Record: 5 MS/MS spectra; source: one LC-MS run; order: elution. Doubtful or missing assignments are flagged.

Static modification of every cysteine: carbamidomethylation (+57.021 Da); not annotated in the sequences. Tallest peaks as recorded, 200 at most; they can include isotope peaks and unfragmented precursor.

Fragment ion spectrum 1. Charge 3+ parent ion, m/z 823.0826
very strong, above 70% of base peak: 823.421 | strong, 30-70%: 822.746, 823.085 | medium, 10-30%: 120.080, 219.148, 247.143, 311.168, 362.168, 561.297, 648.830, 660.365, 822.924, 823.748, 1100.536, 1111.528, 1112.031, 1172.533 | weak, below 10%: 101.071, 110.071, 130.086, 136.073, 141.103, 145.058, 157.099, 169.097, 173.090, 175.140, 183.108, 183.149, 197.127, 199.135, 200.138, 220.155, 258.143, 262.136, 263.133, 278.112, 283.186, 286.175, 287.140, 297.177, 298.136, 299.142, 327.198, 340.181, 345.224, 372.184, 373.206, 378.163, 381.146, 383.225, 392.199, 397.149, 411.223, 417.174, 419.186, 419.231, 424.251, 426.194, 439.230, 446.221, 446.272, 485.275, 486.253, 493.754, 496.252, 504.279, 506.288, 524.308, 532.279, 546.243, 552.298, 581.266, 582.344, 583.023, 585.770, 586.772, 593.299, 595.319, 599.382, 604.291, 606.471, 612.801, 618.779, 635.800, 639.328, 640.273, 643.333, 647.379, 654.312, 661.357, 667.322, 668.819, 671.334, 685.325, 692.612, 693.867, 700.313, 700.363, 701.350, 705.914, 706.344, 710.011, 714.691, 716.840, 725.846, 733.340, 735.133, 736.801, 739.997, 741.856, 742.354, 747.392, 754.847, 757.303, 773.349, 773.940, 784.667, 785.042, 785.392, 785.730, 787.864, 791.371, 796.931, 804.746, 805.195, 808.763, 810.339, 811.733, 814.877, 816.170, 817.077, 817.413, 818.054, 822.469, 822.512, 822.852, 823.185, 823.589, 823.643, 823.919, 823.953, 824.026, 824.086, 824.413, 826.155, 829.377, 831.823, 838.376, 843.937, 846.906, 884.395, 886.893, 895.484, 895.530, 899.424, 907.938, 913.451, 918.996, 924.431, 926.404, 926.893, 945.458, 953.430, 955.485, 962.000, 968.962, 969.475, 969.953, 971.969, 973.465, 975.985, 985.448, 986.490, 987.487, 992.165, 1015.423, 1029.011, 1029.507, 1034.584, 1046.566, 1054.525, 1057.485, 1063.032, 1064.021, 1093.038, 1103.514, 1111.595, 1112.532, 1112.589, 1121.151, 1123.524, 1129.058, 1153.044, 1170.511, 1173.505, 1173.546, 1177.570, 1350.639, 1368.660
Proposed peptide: none found

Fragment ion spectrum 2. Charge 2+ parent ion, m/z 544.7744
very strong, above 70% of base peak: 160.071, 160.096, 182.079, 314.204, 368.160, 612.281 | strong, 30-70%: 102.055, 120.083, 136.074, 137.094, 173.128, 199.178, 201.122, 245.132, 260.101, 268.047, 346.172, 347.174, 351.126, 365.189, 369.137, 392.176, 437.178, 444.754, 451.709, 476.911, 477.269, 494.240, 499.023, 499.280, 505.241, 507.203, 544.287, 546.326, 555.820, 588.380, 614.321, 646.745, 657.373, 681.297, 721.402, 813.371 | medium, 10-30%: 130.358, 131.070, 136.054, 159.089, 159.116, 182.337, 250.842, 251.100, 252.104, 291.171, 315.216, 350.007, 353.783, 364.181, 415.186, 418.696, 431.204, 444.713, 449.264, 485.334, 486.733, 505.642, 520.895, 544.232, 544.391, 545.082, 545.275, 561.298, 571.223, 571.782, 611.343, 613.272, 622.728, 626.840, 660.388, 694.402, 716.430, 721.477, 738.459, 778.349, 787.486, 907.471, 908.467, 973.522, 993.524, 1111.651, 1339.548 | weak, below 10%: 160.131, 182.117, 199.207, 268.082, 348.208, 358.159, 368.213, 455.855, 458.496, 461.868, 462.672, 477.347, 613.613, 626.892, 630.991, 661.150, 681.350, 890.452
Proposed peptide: YSLLPFWY
Posterior probability: 95%
Competing matches: none close
Chemical formula: C58H73N9O12
Monoisotopic mass: 1087.5379 Da
Precursor mass error: -3.3 ppm
Termini: one end was not made by the enzyme
Fragment assignments: 182.079 y1; 368.160 y2; 612.281 y4; 251.100 b2; 364.181 b3; 477.269 b4; 721.402 b6; 907.471 b7; 346.172 b3-H2O; 314.204 int(SLL); 431.204 int(PFW); 544.287 int(LPFW); 120.083 imm(F); 136.074 imm(Y); 159.089 imm(W); 908.467 b7 M+1

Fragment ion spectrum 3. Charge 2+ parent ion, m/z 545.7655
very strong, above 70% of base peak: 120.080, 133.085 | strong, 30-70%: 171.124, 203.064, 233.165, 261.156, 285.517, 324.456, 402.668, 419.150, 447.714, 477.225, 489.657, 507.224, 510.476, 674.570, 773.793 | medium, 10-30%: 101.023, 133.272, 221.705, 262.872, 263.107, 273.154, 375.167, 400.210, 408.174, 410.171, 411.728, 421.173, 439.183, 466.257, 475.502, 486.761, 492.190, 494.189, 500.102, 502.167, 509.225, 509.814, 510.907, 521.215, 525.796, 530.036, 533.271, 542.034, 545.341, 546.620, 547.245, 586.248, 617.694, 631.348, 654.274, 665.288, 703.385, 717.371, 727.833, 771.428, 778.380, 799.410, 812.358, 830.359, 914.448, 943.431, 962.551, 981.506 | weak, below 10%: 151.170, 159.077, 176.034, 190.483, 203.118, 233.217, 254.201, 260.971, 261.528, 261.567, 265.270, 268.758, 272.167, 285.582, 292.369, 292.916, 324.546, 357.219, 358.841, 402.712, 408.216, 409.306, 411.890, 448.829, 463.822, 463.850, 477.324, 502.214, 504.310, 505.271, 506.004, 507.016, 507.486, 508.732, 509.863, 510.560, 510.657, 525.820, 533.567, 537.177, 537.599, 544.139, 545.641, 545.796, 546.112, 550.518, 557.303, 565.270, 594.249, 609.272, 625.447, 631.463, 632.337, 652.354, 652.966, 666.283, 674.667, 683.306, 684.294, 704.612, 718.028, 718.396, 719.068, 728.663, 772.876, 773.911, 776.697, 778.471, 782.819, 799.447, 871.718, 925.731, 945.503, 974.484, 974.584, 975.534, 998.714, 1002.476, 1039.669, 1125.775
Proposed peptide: FLFPFFDSA
Posterior probability: 80%
Competing matches: none close
Fragment assignments: 439.183 y4; 586.248 y5; 683.306 y6; 830.359 y7; 261.156 b2; 505.271 b4; 652.354 b5; 799.410 b6; 914.448 b7; 159.077 y2-H2O; 421.173 y4-H2O; 665.288 y6-H2O; 812.358 y7-H2O; 233.165 a2; 120.080 imm(F)

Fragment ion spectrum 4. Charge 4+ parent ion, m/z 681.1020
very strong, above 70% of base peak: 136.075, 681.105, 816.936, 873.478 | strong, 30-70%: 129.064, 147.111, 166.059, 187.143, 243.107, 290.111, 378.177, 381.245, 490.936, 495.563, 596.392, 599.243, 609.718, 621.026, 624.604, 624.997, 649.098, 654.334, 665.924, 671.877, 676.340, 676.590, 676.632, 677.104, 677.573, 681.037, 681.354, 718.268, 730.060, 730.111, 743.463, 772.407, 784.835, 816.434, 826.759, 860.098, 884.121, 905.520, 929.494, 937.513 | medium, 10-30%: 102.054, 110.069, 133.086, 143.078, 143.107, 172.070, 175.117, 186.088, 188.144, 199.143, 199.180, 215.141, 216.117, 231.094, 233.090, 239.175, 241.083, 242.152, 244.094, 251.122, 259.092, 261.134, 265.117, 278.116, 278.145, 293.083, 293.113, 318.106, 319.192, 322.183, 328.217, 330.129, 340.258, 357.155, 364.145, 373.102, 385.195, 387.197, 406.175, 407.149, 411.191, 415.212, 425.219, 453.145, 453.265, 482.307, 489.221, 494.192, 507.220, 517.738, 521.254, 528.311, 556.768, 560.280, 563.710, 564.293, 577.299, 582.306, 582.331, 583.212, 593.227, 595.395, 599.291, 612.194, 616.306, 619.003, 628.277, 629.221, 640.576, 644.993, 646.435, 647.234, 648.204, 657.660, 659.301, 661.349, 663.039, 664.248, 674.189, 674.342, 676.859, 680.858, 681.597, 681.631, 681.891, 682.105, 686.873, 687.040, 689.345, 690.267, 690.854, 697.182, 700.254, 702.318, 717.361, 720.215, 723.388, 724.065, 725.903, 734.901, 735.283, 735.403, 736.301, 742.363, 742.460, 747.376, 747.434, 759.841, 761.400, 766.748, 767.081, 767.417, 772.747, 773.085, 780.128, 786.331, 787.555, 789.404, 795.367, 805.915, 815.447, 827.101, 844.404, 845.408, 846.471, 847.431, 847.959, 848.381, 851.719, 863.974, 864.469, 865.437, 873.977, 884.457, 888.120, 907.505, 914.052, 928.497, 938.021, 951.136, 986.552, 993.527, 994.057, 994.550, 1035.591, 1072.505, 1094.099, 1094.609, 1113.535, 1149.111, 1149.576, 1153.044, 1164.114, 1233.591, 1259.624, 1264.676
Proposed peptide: AGNYEEALQLYQ(deam)HAVQYFLHVVK
Posterior probability: 30%
Competing matches: AGNYEEALQLYQHAVQ(deam)YFLHVVK (30%); AGNYEEALQLYQHAVQYFLHVVK as its M+1 isotope (25%)
Fragment assignments, taking the likeliest candidate: 147.111 y1; 482.307 y4; 595.395 y5; 742.460 y6; 905.520 y7; 453.265 y7(2+); 735.403 y12(2+); 816.936 y13(2+); 873.478 y14(2+); 937.513 y15(2+); 994.057 y16(2+); 663.039 y16(3+); 1094.099 y18(2+); 884.121 y22(3+); 129.064 b2; 243.107 b3; 406.175 b4; 664.248 b6; 735.283 b7; 848.381 b8; 759.841 b13(2+); 795.367 b14(2+); 328.217 y3-NH3; 647.234 b6-NH3; 718.268 b7-NH3; 1072.505 b10-NH3; 378.177 a4; 676.590 parent-H2O(4+); 330.129 int(EEA); 102.054 imm(E); 110.069 imm(H); 136.075 imm(Y); 873.977 y14(2+) M+1; 884.457 y22(3+) M+1; 938.021 y15(2+) M+1; 994.550 y16(2+) M+1; 1094.609 y18(2+) M+1

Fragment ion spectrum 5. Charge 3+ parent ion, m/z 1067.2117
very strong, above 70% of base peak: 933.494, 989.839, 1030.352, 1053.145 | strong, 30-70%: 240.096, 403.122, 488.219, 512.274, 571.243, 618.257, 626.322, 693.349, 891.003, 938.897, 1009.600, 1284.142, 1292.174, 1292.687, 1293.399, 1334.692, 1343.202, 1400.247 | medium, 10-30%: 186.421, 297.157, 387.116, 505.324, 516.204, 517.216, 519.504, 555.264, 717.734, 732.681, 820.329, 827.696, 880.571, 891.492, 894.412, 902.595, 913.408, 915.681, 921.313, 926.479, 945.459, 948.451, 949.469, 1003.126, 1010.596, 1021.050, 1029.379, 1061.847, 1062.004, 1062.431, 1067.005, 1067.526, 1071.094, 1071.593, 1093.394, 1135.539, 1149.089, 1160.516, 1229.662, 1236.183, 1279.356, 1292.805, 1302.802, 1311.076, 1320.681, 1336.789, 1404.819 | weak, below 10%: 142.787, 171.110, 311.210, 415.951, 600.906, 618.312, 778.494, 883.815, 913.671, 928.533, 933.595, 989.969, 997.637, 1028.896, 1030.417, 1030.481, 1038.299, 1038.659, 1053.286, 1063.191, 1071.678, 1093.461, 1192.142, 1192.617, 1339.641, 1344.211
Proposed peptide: none found

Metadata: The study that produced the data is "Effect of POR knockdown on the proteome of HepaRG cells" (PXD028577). The sample was obtained from Homo sapiens. The sample: strain: HepaRG; material: differentiated HepaRG cells. The enzyme used for digestion was trypsin. Instrument used: 6550 iFunnel Q-TOF LC/MS.